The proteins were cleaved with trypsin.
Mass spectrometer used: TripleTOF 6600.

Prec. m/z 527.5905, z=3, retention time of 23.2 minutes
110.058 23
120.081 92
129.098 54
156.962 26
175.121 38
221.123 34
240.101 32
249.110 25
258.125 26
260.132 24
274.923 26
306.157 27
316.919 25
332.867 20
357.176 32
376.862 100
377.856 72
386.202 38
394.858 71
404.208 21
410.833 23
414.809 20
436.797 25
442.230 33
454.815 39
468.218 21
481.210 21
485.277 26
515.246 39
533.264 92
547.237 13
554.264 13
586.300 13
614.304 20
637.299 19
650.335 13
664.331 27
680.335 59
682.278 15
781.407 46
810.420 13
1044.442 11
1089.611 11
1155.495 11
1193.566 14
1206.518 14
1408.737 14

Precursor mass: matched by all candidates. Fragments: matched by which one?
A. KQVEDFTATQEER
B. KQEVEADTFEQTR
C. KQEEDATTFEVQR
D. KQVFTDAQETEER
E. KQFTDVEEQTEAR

B, peptide KQEVEADTFEQTR. Matched b and y fragment ions: 2 for A, 6 for B, 4 for C, 1 for D and 1 for E.

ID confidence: 0.99
Peak identities: 120.081 F immonium, 175.121 y1, 357.176 internal QEV, 386.202 b3, 485.277 b4, 533.264 y4, 614.304 b5, 680.335 y5